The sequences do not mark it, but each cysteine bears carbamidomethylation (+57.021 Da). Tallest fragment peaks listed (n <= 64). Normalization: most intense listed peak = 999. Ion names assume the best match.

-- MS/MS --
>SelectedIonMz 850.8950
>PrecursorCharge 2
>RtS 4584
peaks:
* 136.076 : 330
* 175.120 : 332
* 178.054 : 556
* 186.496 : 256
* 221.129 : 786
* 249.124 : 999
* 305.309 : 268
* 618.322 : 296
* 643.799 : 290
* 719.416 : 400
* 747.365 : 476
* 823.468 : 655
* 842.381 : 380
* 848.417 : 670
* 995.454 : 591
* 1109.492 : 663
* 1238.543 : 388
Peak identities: 175.120 y1 | 221.129 a2 | 249.124 b2 | 618.322 y5 | 747.365 y6 | 842.381 precursor-NH3++ | 848.417 y7 | 995.454 y8 | 1109.492 y9 | 1238.543 y10
Top hit: TFLTENM[Oxidation]TEESNIR (0.99)
Modifications: oxidation on M7
Molecular formula: C70H113N19O28S
Mass error: +1.8 ppm
Explained intensity: 67%
Bonds covered: 8 of 13
Neutral mass: 1699.775 Da
Order taken from the database: T1-F2, L3-T4, E10-I13

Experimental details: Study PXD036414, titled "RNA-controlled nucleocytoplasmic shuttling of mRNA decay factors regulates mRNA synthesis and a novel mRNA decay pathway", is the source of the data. Material from Saccharomyces cerevisiae was analysed. The sample: treatment: anti-FLAG pull-down (bait Xrn1-FLAG); extract: SDS-PAGE in-gel tryptic digest. Proteolysis: trypsin. Instrument: Q Exactive; fragmentation: HCD.